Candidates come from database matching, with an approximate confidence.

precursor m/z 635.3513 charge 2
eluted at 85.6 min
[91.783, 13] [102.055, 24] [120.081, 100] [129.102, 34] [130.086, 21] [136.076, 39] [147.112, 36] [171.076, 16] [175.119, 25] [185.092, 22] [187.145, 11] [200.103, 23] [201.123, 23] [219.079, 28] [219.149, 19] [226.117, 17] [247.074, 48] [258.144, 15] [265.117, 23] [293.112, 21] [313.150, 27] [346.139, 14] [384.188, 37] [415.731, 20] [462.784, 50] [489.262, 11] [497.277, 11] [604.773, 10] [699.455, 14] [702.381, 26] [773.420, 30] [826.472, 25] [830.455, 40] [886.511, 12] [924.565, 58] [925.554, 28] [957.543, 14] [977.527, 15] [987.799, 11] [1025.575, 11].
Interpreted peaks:
  384.188 b4
  773.420 y8
  313.150 b3
  702.381 y7
  175.119 y1
  185.092 b2
  258.144 int(VAS)
  957.543 y10
  886.511 y9
  497.277 b5
Hits:
- [Acetyl]-AAQALAAQAVASR [99%]
Modified residues: acetylation on the N-terminus; Intensity explained: 22%; From protein: Threonine--tRNA ligase 2, cytoplasmic (Tars3, Q8BLY2); Precursor neutral mass: 1268.688 Da

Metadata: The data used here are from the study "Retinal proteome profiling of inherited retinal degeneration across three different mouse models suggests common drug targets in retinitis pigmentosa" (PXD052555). The sample originates from Mus musculus. Frozen retinas ground in liquid nitrogen, lysed in SDC buffer, reduced with TCEP, alkylated with chloroacetamide, digested with Lys-C and trypsin, desalted on C18; label-free DDA LC-MS/MS on Q Exactive, MaxQuant/MaxLFQ quantification. enzyme=trypsin. The peptide ions were fragmented by HCD; the mass spectrometer was Q Exactive.